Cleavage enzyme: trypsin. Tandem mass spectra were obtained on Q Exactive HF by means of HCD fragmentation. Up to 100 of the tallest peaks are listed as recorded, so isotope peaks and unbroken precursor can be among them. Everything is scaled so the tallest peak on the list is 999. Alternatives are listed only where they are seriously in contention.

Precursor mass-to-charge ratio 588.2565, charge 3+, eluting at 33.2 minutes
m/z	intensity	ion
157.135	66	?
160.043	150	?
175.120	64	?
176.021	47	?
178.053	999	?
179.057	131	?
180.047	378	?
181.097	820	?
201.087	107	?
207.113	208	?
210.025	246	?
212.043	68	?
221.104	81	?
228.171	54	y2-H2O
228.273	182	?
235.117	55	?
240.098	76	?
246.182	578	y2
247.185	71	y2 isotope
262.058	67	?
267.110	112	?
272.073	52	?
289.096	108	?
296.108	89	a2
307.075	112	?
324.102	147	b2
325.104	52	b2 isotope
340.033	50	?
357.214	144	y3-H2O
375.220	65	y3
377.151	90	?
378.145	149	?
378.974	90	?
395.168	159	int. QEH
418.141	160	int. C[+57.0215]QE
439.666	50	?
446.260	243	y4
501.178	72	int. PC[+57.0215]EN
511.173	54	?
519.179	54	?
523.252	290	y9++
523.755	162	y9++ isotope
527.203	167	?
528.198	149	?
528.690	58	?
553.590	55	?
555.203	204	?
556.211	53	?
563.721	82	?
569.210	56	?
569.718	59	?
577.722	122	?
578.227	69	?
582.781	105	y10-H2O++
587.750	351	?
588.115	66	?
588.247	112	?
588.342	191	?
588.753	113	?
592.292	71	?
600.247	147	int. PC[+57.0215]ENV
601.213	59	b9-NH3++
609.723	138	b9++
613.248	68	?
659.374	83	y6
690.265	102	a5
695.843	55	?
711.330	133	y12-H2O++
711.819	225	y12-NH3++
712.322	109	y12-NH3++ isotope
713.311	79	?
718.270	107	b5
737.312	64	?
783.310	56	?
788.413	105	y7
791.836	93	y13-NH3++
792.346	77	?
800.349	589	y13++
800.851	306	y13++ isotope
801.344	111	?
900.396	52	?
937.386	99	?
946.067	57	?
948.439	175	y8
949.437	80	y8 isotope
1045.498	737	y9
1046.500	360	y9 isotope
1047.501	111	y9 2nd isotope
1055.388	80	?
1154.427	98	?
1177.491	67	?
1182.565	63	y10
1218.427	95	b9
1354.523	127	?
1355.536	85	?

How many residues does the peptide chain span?
Peptide length = 14 residues.

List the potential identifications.
- YC[+57.0215]QEHPC[+57.0215]ENVAEVK [99%]

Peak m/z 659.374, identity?
The ion at m/z 659.374 is y6, corresponding to the last 6 residues (NVAEVK), charge 1+.

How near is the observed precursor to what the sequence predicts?
Calculation gives m/z 588.2556, hence an error of +1.5 ppm.

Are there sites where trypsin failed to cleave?
None were missed.

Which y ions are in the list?
y2, y3, y4, y6, y7, y8, y9, y10 and y13.